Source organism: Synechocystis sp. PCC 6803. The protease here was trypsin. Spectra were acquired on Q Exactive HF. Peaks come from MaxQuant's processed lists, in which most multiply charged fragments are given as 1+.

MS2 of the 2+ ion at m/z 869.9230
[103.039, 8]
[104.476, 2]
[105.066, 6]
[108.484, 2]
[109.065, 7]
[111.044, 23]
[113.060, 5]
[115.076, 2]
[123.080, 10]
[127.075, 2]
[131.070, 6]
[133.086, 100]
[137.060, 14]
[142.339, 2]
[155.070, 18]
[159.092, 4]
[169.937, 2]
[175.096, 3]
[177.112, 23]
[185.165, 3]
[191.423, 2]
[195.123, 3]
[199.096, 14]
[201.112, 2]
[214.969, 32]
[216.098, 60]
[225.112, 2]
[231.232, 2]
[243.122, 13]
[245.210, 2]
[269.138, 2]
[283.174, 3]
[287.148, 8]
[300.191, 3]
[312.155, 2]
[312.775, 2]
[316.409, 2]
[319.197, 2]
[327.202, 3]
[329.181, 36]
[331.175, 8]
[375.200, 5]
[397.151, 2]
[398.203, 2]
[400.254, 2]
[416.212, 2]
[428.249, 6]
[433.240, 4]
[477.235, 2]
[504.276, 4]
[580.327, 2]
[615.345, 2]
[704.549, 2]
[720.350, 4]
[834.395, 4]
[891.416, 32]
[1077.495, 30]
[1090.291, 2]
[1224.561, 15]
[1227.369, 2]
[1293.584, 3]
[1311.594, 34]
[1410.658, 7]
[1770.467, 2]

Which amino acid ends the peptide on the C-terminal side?
Residue: lysine (K).

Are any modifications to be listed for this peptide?
None to report.

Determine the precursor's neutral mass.
Mass (neutral) 1737.831 Da, computed as (m/z − 1.00728) × 2.

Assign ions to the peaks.
319.197 y3 +TAK
433.240 y4 +N
504.276 y5 +A
720.350 y7 +SE
834.395 y8 +N
891.416 y9 +G
1077.495 y10 +W
1224.561 y11 +F
1311.594 y12 +S
1410.658 y13 +V
216.098 b2 +SQ
329.181 b3 +L
428.249 b4 +V
416.212 y4-NH3
1293.584 y12-H2O
312.155 b3-NH3
400.254 a4
300.191 internal LVS
159.092 imm(W)

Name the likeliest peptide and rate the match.
SQLVSFWGNSEANTAK 99%

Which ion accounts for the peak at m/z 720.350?
You are looking at y7 at m/z 720.350, which corresponds to the last 7 residues (SEANTAK), charge 1+.